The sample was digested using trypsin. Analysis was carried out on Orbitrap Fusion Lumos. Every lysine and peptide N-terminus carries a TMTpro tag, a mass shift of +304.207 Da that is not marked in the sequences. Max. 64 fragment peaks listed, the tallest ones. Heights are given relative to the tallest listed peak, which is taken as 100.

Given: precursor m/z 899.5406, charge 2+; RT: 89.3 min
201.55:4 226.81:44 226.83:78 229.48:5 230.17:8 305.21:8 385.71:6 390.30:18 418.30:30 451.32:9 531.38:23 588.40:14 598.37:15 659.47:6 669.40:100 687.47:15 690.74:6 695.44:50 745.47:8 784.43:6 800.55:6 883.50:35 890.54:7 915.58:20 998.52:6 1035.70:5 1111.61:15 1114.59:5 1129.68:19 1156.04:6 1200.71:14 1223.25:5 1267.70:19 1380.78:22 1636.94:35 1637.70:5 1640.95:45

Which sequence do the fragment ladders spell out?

The uncharged mass of the precursor at m/z 899.5406 (2+) is 1797.067 Da.

Here is the y series, read from the C-terminus and starting from water plus a proton (19.018):
y(n) 598.37: +579.35 = a gap, perhaps F + K(+304.21), or K(+304.21) + M(+15.99)
y(n) 669.40: +71.03 = A
y(n) 784.43: +115.03 = D
y(n) 883.50: +99.07 = V
y(n) 998.52: +115.02 = D
y(n) 1111.61: +113.09 = L/I
y(n) 1267.70: +156.09 = a gap, perhaps R, or G + V
y(n) 1380.78: +113.08 = L/I
The last y ion falls 417.29 short of MH+, which corresponds to L/I with the terminal +304.21

b ladder as read from the N-terminus, with a proton (1.007) as the base:
b1 418.30: +417.29 = L/I with the terminal +304.21
b2 531.38: +113.08 = L/I
b3 588.40: +57.02 = G
b4 687.47: +99.07 = V
b5 800.55: +113.08 = L/I
b6 915.58: +115.03 = D
b8 1129.68: +214.10 = a gap, perhaps D + V
b9 1200.71: +71.03 = A
Mass difference, last b ion to MH+ minus H2O: 579.35 = a gap, perhaps F + K(+304.21), or K(+304.21) + M(+15.99)

The steps fix LLGVLDVDA{579.35}, where a mass stands for residues that they leave open. L is written for L/I.

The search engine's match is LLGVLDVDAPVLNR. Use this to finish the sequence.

PVLNR weighs 579.349, for the gap of 579.35.
Whole peptide: calculated 1797.068 Da, measured 1797.067.

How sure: secure
Fragment annotation: {"y(6)": 669.40, "y(8)": 883.50, "b(1)": 418.30, "b(2)": 531.38, "y(13)": 1380.78, "b(6)": 915.58, "b(8)": 1129.68, "y(12)": 1267.70, "a(1)": 390.30, "b(4)": 687.47, "y(5)": 598.37, "y(10)": 1111.61, "b(9)": 1200.71, "b(3)": 588.40, "tag ion": 305.21, "precursor-H2O^2": 890.54, "a(4)": 659.47, "y(9)": 998.52, "b(5)": 800.55, "y(7)": 784.43}